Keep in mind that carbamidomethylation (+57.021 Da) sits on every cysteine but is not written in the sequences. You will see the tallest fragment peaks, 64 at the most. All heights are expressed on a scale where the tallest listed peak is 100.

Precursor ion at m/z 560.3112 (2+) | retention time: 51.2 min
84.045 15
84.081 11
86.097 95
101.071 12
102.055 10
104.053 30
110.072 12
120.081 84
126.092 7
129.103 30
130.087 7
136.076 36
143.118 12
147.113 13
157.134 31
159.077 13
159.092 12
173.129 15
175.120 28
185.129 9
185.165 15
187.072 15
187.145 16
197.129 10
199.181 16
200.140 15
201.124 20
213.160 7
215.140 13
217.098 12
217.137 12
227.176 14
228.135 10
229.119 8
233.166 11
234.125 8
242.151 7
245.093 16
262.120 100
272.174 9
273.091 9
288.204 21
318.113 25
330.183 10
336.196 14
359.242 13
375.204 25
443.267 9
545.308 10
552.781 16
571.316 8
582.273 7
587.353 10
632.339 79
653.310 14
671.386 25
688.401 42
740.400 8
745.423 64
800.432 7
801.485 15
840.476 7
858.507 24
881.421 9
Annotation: 175.12 (y1 +R) | 288.20 (y2 +L) | 359.24 (y3 +A) | 545.31 (y5 +AD) | 632.34 (y6 +S) | 745.42 (y7 +I) | 858.51 (y8 +I) | 262.12 (b2 +FN) | 375.20 (b3 +I) | 245.09 (b2-NH3) | 234.13 (a2) | 157.13 (int(AL-CO)) | 159.08 (int(SA)) | 173.13 (int(IS-CO)) | 185.13 (int(AL)) | 187.07 (int(AD)) | 199.18 (int(II-CO)) | 200.14 (int(NI-CO)) | 201.12 (int(IS)) | 227.18 (int(II)) | 228.14 (int(NI)) | 86.10 (Imm-L/I) | 120.08 (Imm-F)
Candidates, best first:
  FNIISADALR - near certain, 99%
Explained intensity: 56% | Bonds covered: 7 of 9 | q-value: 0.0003 | Residues the ladder does not order: F1-N2, A6-D7

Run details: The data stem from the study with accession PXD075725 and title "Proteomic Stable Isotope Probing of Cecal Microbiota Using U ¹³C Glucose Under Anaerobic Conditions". The sample: organism: mouse cecal microbiota; treatment: 100% U-13C glucose labelling; medium: deoxygenated M9 medium with 0.3 g/L sodium thioglycolate; setting: anaerobic incubation. Digestion enzyme: trypsin. For these measurements the instrument was Orbitrap Fusion Lumos and fragmentation was done by HCD.